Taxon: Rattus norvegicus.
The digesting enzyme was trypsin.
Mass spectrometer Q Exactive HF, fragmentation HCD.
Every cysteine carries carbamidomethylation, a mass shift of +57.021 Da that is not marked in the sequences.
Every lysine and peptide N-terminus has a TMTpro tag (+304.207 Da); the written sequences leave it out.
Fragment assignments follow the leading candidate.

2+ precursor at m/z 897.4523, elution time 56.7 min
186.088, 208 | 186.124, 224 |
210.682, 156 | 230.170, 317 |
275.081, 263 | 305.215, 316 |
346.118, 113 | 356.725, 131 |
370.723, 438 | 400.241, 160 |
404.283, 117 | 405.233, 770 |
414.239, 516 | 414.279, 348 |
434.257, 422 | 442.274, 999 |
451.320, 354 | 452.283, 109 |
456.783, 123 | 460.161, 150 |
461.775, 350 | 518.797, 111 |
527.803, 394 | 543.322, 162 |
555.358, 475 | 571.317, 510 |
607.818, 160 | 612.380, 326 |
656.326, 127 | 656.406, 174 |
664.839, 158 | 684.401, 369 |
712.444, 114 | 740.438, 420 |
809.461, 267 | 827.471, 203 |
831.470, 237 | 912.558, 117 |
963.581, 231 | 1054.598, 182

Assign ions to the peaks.
305.215 → cleaved tag
346.118 → int CNA
414.279 → a1
442.274 → b1
460.161 → int NCNA
461.775 → b6-H2O++
518.797 → b7-H2O++
527.803 → b7++
555.358 → b2
607.818 → b8++
612.380 → b3
656.326 → b9-NH3++
664.839 → b9++
712.444 → a4
740.438 → b4
809.461 → b5-H2O
827.471 → b5
1054.598 → b7

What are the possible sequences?
HLGQSLNCNANVY
Confidence: 99%
Could also be: nothing close

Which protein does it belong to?
T-kininogen 1 (Map1, P01048), residues 343 to 355; the same sequence is also encoded elsewhere (other genes: 4).

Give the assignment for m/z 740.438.
Assignment for m/z 740.438: b4, i.e. the first 4 residues (HLGQ), charge 1+.